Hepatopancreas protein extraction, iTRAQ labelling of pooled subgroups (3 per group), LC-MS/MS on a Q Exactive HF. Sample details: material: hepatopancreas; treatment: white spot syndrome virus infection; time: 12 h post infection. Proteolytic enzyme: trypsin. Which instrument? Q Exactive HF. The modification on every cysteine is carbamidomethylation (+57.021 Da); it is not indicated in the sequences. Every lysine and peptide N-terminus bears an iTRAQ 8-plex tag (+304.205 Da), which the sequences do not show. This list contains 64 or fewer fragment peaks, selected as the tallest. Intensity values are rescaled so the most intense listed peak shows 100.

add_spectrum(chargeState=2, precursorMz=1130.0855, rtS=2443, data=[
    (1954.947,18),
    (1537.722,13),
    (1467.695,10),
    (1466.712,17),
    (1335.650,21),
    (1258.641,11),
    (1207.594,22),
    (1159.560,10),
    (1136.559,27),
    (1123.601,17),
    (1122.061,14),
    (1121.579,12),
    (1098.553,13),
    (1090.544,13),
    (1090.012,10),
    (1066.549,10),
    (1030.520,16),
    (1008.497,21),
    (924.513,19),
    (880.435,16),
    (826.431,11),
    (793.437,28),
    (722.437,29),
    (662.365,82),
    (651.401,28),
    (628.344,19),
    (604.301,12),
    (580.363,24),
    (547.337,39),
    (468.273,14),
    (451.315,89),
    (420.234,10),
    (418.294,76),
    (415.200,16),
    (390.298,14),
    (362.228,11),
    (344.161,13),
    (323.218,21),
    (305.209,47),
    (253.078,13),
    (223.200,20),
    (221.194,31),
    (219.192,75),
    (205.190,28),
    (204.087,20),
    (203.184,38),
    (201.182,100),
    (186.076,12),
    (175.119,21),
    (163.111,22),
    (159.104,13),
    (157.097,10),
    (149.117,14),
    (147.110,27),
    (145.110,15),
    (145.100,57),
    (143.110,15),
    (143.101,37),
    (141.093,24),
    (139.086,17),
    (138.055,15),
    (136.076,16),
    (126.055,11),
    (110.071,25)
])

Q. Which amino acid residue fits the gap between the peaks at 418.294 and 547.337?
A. Gap: 129.043 | Match: glutamate (E) | Residue mass: 129.043

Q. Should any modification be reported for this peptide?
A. None.

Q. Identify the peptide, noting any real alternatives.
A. {"IEDMSQQAQMAAAEK": "firm"}

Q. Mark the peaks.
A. {"390.298": "a1", "418.294": "b1", "451.315": "y1", "547.337": "b2", "580.363": "y2", "651.401": "y3", "662.365": "b3", "722.437": "y4", "880.435": "b5", "924.513": "y6", "1008.497": "b6", "1121.579": "parent-NH3²⁺", "1123.601": "y8", "1136.559": "b7", "1207.594": "b8", "1335.650": "b9", "1466.712": "b10", "1537.722": "b11"}

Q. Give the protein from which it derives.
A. Nascent polypeptide-associated complex alpha (C7M84_020412, A0A3R7LXD0), residues 117 to 131.

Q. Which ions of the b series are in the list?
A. b1, b2, b3, b5, b6, b7, b8, b9, b10 and b11.

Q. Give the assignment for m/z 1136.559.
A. m/z 1136.559 corresponds to b7, i.e. the first 7 residues (IEDMSQQ), charge 1+.

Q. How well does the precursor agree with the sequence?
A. theoretical_mz=1130.0821; error=+3.0 ppm.